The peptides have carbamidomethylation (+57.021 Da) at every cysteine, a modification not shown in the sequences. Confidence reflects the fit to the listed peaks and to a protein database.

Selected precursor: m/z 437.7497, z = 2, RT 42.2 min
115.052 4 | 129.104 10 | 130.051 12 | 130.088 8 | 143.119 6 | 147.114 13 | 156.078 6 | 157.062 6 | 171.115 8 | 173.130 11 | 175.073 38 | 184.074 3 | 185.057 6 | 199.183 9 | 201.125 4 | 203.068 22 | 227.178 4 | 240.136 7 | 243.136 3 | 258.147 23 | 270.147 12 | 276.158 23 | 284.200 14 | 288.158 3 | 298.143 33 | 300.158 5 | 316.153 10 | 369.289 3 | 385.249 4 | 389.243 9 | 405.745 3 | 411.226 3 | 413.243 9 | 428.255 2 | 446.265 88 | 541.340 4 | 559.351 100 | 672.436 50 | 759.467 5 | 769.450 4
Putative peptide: N[Deamidated]SLLGLEK (prob. 99%)
Chemical formula: C38H67N9O14
Mass error: +4.7 ppm
Peak identities: 559.351 = y(5), 446.265 = y(4), 672.436 = y(6), 175.073 = a(2), 298.143 = b(3)-H2O, 258.147 = y(2)-H2O, 276.158 = y(2), 203.068 = b(2), 284.200 = internal LLG, 147.114 = y(1), 173.130 = internal SL-CO, 129.104 = y(1)-H2O, 316.153 = b(3), 199.183 = internal LL-CO, 413.243 = internal LGLE, 389.243 = y(3), 171.115 = internal LG, 130.088 = y(1)-NH3, 185.057 = b(2)-H2O, 143.119 = internal LG-CO, 759.467 = y(7), 300.158 = internal GLE, 541.340 = y(5)-H2O, 227.178 = internal LL, 201.125 = internal SL, 243.136 = internal LE, 411.226 = b(4)-H2O, 288.158 = a(3), 428.255 = y(4)-H2O

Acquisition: Source species: Homo sapiens. The sample was digested using trypsin. Tandem mass spectra were obtained by HCD.